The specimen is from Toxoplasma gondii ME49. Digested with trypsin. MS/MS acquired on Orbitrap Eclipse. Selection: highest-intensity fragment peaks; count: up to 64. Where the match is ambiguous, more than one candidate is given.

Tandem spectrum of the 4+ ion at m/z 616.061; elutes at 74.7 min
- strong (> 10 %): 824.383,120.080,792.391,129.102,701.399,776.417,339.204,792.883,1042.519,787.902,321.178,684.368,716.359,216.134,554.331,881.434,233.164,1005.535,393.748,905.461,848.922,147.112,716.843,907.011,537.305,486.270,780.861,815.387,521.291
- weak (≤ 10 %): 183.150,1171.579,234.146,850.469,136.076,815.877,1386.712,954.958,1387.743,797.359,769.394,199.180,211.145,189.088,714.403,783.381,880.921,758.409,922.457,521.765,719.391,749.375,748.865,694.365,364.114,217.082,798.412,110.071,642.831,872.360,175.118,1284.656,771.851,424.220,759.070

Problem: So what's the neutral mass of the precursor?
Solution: 2460.215 Da [(m/z − 1.00728) × 4].

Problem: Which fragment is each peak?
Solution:
* 824.383 = y15++
* 120.080 = imm F
* 129.102 = y1-H2O+
* 701.399 = b6+
* 776.417 = y8+
* 339.204 = int PLQ
* 1042.519 = y10+
* 321.178 = y3+
* 684.368 = b6-NH3+
* 216.134 = b2+
* 554.331 = b5+
* 905.461 = y9+
* 848.922 = y16-CH4SO++
* 147.112 = y1+
* 537.305 = b5-NH3+
* 486.270 = int PLQF
* 780.861 = y14++
* 815.387 = y15-H2O++
* 521.291 = y5+
* 183.150 = int PL-CO
* 1171.579 = y11+
* 234.146 = y2+
* 815.877 = y15-NH3++
* 211.145 = int PL
* 189.088 = int TS
* 880.921 = y16++
* 758.409 = y8-H2O+
* 521.765 = y10++
* 719.391 = y7+
* 749.375 = y20+++
* 748.865 = y14-CH4SO++
* 217.082 = int SE
* 110.071 = imm H
* 642.831 = y12++
* 1284.656 = y12+
* 771.851 = y14-H2O++

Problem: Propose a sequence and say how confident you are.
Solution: SKPLQFISEM(ox)LEHEGPTSLSSK
Reliability: almost certain, 99%

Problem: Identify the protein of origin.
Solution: Rhoptry metalloprotease toxolysin TLN1 (TLN1, S8G9G0), residues 350 to 371.

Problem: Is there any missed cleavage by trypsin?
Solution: None.

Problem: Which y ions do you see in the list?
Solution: y1, y2, y3, y5, y7, y8, y9, y10, y11, y12, y14, y15, y16 and y20.